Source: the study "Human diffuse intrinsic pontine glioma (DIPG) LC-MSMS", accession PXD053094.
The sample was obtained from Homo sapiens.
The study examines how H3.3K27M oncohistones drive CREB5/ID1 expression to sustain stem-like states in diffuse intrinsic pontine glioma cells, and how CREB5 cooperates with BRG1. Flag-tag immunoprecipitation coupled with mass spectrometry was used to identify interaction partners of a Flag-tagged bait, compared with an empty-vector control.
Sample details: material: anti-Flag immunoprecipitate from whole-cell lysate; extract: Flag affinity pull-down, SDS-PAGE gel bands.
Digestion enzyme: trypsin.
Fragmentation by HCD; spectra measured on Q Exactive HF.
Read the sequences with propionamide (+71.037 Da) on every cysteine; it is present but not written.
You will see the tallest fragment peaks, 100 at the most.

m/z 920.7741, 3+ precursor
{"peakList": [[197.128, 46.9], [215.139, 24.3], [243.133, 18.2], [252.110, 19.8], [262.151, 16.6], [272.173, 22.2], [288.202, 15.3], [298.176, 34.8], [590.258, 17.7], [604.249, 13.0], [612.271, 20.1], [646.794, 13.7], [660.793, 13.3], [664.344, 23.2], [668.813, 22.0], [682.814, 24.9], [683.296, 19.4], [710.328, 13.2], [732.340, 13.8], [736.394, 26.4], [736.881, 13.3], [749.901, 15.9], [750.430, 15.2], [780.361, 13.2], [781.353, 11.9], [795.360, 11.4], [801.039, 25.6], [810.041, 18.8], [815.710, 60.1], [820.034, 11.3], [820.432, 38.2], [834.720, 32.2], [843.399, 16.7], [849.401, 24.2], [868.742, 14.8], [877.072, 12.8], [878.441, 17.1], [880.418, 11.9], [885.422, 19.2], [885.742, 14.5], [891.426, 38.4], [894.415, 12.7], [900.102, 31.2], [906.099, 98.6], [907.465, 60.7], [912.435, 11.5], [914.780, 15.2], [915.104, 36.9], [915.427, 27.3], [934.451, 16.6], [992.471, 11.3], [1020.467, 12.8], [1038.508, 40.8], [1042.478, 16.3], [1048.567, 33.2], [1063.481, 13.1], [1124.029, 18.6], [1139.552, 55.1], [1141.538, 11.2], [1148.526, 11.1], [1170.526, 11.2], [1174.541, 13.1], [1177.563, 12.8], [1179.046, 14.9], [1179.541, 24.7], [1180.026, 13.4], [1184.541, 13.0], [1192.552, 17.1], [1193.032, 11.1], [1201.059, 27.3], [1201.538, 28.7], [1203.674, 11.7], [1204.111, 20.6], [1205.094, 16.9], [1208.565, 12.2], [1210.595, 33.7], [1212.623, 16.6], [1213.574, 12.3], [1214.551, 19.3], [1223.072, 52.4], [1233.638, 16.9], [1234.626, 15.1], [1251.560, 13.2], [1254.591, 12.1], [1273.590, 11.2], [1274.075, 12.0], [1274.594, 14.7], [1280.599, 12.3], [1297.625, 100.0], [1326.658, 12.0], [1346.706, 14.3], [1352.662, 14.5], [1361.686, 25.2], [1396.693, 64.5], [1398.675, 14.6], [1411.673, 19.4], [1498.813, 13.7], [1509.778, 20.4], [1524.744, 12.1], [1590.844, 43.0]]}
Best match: LTTPTYGDLNHLVSATMSGVTTCLR + a calcium ion in place of two protons (+37.947 Da) (site open), 90%
Assignments: 1297.625 y12+; 1396.693 y13+; 907.465 y8+; 815.710 y22+++; 1139.552 y10+; 1223.072 y22++; 197.128 b2-H2O+; 1038.508 y9+; 820.432 y7+; 915.104 parent-NH3+++; 298.176 b3-H2O+; 1210.595 y11+; 682.814 b12++; 215.139 b2+; 664.344 y5+; 1509.778 y14+; 1214.551 y22-NH3++; 1124.029 y20++; 1042.478 y19++; 288.202 y2+; 914.780 parent-H2O+++; 732.340 b13++; 1174.541 y21++; 1280.599 y12-NH3+; 1273.590 y23++; 1141.538 b22-NH3++